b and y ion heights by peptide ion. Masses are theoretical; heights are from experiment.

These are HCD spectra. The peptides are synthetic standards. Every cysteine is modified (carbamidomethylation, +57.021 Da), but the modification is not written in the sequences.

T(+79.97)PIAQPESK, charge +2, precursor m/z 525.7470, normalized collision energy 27
147.113 7 y1
234.145 38 y2
279.074 4 b2
386.714 5 y7++
392.158 8 b3
435.240 80 y8++
460.240 46 y4
588.299 16 y5
591.254 3 b5
659.336 100 y6
772.420 59 y7
869.473 79 y8

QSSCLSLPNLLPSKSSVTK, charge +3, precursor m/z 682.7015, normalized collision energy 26
147.113 4 y1
216.098 14 b2
248.160 5 y2
303.130 10 b3
417.240 34 y8++
463.161 2 b4
473.782 7 y9++
521.293 2 y5
576.245 1 b5
635.872 97 y12++
692.414 33 y13++
735.930 100 y14++
736.420 77 y7
776.361 7 b7
792.472 40 y15++
833.473 98 y8
872.487 10 y16++
916.003 23 y17++
946.557 14 y9
950.496 2 b18++
959.519 9 y18++
987.456 8 b9
1059.641 3 y10
1100.541 3 b10
1173.684 2 y11
1270.737 11 y12

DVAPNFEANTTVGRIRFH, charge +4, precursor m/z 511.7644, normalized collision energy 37
156.077 100 y1
215.103 54 b2
286.140 9 b3
303.145 3 y2
383.193 2 b4
393.230 3 y6++
442.764 8 y7++
459.246 2 y3
493.288 13 y8++
497.235 2 b5
543.812 13 y9++
572.330 3 y4
581.304 5 b16+++
586.973 7 y15+++
600.833 23 y10++
636.352 59 y11++
644.304 3 b6
700.873 31 y12++
774.408 36 y13++
831.429 41 y14++
879.955 3 y15++

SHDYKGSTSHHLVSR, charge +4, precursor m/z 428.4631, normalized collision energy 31
175.119 21 y1
225.098 74 b2
262.151 16 y2
306.185 69 y5++
312.839 1 y8+++
316.145 2 b5++
340.125 82 b3
341.849 3 y9+++
344.656 4 b6++
360.856 3 y10+++
361.219 63 y3
374.714 21 y6++
388.172 1 b7++
403.555 12 y11+++
413.183 6 b11+++
418.230 16 y7++
450.878 3 b12+++
457.909 21 y12+++
468.754 20 y8++
474.303 91 y4
496.251 18 y13+++
503.188 15 b4
512.270 21 y9++
540.781 100 y10++
541.938 10 y14+++
550.741 25 b10++
604.828 15 y11++
611.362 38 y5
619.271 4 b11++
686.360 1 y12++
748.421 7 y6
835.453 4 y7
876.385 7 b8
963.417 1 b9
1080.554 1 y10
1100.476 1 b10